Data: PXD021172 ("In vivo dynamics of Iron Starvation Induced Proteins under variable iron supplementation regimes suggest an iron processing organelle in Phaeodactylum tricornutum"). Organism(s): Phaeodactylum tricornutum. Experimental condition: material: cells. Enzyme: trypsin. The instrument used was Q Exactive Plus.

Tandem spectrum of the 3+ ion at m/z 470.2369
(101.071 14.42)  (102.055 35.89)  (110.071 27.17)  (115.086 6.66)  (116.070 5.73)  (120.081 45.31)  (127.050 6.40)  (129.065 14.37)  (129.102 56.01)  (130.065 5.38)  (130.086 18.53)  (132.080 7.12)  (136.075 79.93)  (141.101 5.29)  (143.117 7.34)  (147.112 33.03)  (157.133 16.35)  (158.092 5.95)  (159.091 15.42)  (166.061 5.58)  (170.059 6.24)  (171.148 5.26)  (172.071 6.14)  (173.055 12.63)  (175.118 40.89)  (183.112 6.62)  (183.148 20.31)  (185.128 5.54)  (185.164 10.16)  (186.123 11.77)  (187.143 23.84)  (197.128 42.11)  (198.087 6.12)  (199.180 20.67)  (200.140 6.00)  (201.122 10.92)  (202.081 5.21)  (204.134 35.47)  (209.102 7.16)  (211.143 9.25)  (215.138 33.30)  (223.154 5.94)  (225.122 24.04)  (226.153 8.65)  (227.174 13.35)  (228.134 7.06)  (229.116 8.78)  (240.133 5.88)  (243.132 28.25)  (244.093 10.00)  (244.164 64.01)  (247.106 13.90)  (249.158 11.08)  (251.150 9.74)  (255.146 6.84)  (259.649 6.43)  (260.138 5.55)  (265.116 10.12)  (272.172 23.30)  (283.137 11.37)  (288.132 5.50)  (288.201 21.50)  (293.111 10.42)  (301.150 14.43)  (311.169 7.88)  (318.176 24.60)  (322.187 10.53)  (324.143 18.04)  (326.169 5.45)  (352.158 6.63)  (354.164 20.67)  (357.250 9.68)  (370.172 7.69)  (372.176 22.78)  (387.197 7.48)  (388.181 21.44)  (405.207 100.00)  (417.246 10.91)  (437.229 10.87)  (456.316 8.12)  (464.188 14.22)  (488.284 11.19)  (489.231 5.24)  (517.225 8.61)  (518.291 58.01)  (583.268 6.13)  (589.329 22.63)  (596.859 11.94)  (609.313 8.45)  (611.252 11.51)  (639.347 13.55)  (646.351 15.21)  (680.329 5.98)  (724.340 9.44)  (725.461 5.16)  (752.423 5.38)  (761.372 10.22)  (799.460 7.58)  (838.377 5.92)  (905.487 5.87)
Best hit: ELEYLDGAISNGK, probability 99%
Mods: none
Mass error: +0.5 ppm
Matched intensity: 44%
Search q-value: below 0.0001
Protein match: Phosphoglycerate kinase (PGK1, Q9M7P7)
Protein positions: 218-230
Neutral mass: 1407.689 Da
Residues whose order the peaks leave open: E1-L2, Y4-L5
Peak assignments: a1 102.055, y1-18 129.102, y1-17 130.086, imm. Y 136.075, y1 147.112, y2-18 186.123, y2 204.134, a2 215.138, b2-18 225.122, b2 243.132, int(DGA) 244.093, y5^2 259.649, y3-17 301.150, y3 318.176, b3-18 354.164, b3 372.176, y4-18 387.197, y4-17 388.181, y4 405.207, b4-18 517.225, y5 518.291, y6 589.329, y7 646.351, y8 761.372